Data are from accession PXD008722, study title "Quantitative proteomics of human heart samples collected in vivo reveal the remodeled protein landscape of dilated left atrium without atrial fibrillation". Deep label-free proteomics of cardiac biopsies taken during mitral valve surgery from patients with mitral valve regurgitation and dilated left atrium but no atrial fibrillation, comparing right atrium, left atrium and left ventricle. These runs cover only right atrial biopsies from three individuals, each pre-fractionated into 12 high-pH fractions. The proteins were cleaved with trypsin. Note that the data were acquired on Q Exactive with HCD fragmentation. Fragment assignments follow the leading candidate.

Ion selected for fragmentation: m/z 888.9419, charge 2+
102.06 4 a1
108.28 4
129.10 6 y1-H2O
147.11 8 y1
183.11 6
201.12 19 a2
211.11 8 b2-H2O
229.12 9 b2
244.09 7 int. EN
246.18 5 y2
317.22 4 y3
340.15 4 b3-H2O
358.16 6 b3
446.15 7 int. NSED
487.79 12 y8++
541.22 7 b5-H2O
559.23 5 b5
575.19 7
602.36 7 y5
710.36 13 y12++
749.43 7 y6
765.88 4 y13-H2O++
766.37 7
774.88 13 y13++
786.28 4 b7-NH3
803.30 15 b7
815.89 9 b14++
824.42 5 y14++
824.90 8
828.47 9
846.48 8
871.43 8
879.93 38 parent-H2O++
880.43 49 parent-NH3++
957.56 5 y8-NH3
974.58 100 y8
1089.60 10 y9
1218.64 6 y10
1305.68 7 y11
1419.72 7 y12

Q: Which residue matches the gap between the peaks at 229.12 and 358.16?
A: Subtraction gives 129.04, which matches the residue mass of glutamate (E) (129.04).

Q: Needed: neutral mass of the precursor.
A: The value is 1775.869 Da, the product of (m/z − 1.00728) and 2.

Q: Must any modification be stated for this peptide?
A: Nope.

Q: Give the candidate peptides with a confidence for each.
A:
- EVENSEDPKFREAVK | 0.99

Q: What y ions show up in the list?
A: y1, y2, y3, y5, y6, y8, y9, y10, y11, y12, y13 and y14.

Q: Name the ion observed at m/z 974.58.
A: m/z 974.58: y8, the last 8 residues (PKFREAVK), charge 1+.

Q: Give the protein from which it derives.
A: Vinculin (VCL, P18206), residues 770 to 784.